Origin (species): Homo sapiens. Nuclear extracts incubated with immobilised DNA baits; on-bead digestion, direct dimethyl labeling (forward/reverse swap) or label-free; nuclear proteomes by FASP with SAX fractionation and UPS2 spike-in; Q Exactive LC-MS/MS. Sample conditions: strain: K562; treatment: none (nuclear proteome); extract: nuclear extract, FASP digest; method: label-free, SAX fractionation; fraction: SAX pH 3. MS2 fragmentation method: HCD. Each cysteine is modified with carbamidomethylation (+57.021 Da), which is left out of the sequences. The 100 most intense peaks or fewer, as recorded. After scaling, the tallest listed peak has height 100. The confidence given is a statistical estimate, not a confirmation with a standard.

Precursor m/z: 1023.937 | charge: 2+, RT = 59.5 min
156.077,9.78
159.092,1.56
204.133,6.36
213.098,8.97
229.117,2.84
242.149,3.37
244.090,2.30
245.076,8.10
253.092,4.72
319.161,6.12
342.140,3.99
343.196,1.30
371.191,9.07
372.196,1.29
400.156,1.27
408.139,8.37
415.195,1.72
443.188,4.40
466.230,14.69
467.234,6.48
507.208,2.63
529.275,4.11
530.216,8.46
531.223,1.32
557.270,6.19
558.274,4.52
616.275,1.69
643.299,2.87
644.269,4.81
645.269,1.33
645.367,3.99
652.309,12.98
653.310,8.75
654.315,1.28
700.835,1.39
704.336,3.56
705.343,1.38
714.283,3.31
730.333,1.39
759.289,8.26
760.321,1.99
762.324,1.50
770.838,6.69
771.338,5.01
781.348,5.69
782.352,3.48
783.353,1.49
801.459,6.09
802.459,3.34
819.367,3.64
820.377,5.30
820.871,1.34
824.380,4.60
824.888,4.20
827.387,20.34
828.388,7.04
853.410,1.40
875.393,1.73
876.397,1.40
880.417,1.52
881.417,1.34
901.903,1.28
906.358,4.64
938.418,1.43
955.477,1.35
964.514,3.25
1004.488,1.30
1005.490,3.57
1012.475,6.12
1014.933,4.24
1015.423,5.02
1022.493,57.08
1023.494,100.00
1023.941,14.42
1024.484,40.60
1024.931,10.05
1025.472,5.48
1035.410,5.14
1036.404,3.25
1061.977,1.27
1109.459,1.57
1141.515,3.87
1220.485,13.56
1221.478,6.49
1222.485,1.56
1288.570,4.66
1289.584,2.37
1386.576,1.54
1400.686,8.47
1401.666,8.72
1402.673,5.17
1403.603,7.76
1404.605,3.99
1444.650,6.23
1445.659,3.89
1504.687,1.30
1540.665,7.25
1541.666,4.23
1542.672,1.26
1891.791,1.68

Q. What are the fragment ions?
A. 156.08 is y1 +H | 213.10 is y2 +G | 342.14 is y3 +E | 443.19 is y4 +T | 530.22 is y5 +S | 643.30 is y6 +L | 730.33 is y7 +S | 827.39 is y8 +P | 1012.48 is y10 +GQ | 1141.52 is y11 +E | 1288.57 is y12 +F | 1403.60 is y13 +D | 1540.67 is y14 +H | 770.84 is y14^2 | 820.38 is y15^2 +V | 901.90 is y16^2 +Y | 245.08 is b2 +DE | 408.14 is b3 +Y | 507.21 is b4 +V | 644.27 is b5 +H | 759.29 is b6 +D | 906.36 is b7 +F | 1035.41 is b8 +E | 1220.49 is b10 +GQ | 1891.79 is b17 | 938.42 is y9-NH3 | 762.32 is y14-NH3^2 | 1386.58 is b12-H2O | 616.28 is a5 | 1014.93 is precursor-H2O^2 | 1023.94 is precursor^2 | 253.09 is internal HD | 531.22 is y5 isotope | 645.27 is b5 isotope | 771.34 is y14^2 isotope | 820.87 is y15^2 isotope | 828.39 is y8 isotope | 1036.40 is b8 isotope | 1221.48 is b10 isotope | 1222.49 is b10 2nd isotope | 1289.58 is y12 isotope | 1404.61 is y13 isotope | 1541.67 is y14 isotope | 1542.67 is y14 2nd isotope

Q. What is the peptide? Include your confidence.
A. DEYVHDFEGQPSLSTEGH 99%

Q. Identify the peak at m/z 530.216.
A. Peak m/z 530.216 -> y5: the last 5 residues (STEGH), charge 1+.

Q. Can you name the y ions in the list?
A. y1, y2, y3, y4, y5, y6, y7, y8, y10, y11, y12, y13, y14, y15 and y16.

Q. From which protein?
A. Mothers against decapentaplegic homolog 4 (SMAD4, Q13485), residues 160 to 177.

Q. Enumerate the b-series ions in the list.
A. b2, b3, b4, b5, b6, b7, b8, b10 and b17.